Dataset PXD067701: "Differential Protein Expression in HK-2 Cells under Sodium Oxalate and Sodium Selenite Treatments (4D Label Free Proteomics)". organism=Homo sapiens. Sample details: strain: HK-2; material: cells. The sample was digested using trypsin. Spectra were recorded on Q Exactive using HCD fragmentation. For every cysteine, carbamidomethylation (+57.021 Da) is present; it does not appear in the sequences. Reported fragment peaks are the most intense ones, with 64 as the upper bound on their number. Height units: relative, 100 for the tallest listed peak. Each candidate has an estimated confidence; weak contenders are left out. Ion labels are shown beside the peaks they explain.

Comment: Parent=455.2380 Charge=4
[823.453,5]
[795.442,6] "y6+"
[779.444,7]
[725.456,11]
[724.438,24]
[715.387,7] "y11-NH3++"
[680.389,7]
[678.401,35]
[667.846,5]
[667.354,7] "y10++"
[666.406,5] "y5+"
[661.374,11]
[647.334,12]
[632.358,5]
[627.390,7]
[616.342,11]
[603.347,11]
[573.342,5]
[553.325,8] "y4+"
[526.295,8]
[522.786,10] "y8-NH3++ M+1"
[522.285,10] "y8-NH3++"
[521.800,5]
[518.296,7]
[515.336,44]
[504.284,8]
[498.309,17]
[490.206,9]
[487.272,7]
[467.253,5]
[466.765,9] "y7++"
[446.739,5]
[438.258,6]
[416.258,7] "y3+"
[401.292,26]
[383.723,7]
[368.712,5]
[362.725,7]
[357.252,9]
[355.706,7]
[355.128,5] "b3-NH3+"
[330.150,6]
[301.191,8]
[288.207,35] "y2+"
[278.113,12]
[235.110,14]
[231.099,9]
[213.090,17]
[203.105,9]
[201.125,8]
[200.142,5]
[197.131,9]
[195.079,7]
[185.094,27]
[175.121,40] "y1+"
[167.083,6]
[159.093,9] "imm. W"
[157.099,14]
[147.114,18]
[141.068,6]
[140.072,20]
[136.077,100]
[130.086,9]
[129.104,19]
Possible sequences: {"QENLSWQHELHQLR": 0.99}
Precursor error: +14.3 ppm
Share of listed intensity explained: 19%
Cleavages seen: 8 of 13
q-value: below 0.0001
Species: Homo sapiens
Precursor neutral mass: 1816.923 Da
Residues the ladder does not order: Q1-L4, S5-Q7